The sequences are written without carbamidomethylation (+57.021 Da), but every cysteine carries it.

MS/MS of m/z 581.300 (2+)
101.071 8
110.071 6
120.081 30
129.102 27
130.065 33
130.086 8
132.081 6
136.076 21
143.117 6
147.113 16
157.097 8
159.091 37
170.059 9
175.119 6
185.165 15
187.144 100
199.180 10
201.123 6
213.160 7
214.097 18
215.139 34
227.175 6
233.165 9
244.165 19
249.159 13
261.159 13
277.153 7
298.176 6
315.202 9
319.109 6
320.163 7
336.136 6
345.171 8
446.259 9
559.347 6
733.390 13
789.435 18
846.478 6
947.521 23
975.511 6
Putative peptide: WWTELGLEK, 99%
Calculated mass: 1160.5866 Da
Matched intensity: 22%
Neutral mass: 1160.585 Da
Order not shown by the fragments: T3-E4, G6-E8
Fragment assignments:
m/z 129.102: y1-H2O
m/z 130.086: y1-NH3
m/z 147.113: y1
m/z 159.091: imm. W
m/z 345.171: a2
m/z 446.259: y4
m/z 559.347: y5
m/z 789.435: y7
m/z 975.511: y8
Likely co-fragmented peptide: TITLSSLMAPK [z=2] - b2 215.139, y2 244.165, y3 315.202, y7 733.390, y8 846.478, y9 947.521

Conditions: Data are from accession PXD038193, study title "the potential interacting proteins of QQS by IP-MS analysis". The sample was taken from Arabidopsis thaliana. Conditions of this sample: material: anthers; time: flower stage 12-15; genotype: QQS overexpression (35S:QQS-Flag); extract: anti-FLAG immunoprecipitation. enzyme=trypsin. Spectra from LTQ, fragmentation method HCD.